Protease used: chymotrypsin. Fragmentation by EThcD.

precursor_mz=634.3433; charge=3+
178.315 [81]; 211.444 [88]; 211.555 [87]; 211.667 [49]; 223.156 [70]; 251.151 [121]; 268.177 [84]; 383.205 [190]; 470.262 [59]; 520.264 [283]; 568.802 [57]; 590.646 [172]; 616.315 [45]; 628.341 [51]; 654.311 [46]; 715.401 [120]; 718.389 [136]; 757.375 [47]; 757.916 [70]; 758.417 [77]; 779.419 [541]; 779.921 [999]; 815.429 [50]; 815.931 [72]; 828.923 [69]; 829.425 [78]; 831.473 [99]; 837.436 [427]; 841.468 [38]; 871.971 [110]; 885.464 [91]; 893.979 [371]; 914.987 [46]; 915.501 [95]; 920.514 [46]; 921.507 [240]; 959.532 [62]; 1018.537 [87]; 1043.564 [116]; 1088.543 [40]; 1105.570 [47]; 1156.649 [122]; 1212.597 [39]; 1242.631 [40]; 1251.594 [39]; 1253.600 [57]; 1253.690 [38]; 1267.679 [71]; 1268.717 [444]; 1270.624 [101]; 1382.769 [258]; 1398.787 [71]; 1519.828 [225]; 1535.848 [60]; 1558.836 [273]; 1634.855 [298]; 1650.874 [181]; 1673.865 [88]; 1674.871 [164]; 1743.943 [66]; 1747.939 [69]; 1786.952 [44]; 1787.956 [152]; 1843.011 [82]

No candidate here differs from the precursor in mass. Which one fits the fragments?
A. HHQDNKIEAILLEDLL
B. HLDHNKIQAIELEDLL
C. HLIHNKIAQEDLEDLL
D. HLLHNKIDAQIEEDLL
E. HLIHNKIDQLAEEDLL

Which one? B, HLDHNKIQAIELEDLL.

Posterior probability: 99%
Identified fragments: a2 (223.156), b2 (251.151), c2 (268.177), c3 (383.205), c4 (520.264), prec-H2O+++ (628.341), c12++ (715.401), c13++ (779.921), b14++ (828.923), b14++ iso1 (829.425), c14++ (837.436), b15++ (885.464), c15++ (893.979), y8 (915.501), y9 (1043.564), y10 (1156.649), z11 (1268.717), z12 (1382.769), y12 (1398.787), z13 (1519.828), y13 (1535.848), c13 (1558.836), z14 (1634.855), y14 (1650.874), c14 (1673.865), c14 iso1 (1674.871), z15 (1747.939), c15 (1786.952)